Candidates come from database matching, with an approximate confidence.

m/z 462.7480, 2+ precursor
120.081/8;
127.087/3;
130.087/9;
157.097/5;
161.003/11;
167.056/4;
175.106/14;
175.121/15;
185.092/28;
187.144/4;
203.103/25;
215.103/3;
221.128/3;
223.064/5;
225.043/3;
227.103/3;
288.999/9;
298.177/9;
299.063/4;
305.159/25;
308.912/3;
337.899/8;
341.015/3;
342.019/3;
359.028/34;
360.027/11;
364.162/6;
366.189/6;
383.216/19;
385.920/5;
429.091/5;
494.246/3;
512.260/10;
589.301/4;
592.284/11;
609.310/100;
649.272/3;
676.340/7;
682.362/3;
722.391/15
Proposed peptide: TTIPEHAR
Confidence: secure, 99%
Mods: none; Molecular formula: C39H65N13O13; Bonds covered: 5 of 7; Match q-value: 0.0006; Organism: Salpingoeca rosetta; Measured neutral mass: 923.481 Da
Identified fragments: a_2 at 175.11, y_1 at 175.12, b_2-H2O at 185.09, b_2 at 203.10, int(PE) at 227.10, b_3-H2O at 298.18, y_5^2+ at 305.16, int(PEH) at 364.16, y_3-NH3 at 366.19, y_3 at 383.22, y_4-H2O at 494.25, y_4 at 512.26, y_5-NH3 at 592.28, y_5 at 609.31, y_6 at 722.39

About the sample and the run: Digestion: trypsin.